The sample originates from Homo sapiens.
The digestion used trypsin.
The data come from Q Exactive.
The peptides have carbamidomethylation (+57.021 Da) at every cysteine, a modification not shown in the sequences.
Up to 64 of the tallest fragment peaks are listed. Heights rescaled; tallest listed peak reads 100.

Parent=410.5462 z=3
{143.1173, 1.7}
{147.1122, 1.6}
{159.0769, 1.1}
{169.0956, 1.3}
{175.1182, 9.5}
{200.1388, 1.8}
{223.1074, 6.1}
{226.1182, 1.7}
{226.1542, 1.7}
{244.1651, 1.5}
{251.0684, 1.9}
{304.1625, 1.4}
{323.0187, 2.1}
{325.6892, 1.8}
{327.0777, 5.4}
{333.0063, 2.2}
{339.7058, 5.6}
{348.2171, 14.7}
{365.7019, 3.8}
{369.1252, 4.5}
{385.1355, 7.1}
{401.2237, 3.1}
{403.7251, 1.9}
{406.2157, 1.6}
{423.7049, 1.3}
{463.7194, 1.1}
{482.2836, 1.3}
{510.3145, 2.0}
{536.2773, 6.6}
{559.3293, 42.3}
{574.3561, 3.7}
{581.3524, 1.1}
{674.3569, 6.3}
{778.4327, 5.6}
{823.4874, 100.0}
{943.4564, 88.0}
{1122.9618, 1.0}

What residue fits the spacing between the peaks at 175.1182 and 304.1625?
Gap of 129.0443 observed, consistent with residue mass 129.0426 for glutamate (E).

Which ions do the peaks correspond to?
175.1182 y1, 304.1625 y2, 559.3293 y4, 674.3569 y5, 423.7049 y7(2+), 943.4564 y8, 536.2773 y9(2+), 159.0769 b2, 463.7194 y8-NH3(2+), 200.1388 internal AK, 226.1542 internal KP, 385.1355 internal PGDD

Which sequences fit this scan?
#1 SAKPGDDVRER [99%]

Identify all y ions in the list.
y1, y2, y4, y5, y7, y8 and y9.

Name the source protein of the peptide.
Succinyl-CoA:3-ketoacid coenzyme A transferase 1, mitochondrial (OXCT1, P55809), residues 294 to 304.

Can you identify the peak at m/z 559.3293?
mz=559.3293; ion=y4; description=the last 4 residues (VRER), charge 1+